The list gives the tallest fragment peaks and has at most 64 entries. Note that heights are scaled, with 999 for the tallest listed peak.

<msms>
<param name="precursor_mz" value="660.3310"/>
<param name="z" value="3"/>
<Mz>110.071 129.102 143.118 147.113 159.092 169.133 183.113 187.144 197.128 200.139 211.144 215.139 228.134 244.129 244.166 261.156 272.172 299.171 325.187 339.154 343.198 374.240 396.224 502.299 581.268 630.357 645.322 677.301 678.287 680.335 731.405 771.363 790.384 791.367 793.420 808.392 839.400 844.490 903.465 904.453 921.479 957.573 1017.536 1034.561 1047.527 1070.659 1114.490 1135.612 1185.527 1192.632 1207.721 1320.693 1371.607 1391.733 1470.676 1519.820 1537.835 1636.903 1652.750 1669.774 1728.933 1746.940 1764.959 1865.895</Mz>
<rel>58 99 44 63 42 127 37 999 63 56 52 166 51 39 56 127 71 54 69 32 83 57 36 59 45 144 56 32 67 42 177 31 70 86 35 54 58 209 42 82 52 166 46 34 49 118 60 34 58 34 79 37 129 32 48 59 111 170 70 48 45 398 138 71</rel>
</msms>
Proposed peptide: unknown

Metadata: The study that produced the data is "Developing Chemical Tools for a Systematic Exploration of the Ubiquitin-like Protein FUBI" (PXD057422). Source species: Homo sapiens. The sample: strain: HEK293T; material: cell lysate pulldown; extract: neutravidin affinity pulldown. Proteins were subjected to digestion with trypsin. For these measurements the instrument was Orbitrap Exploris 480. Fragment peaks have been charge-reduced to 1+ wherever their charge could be determined.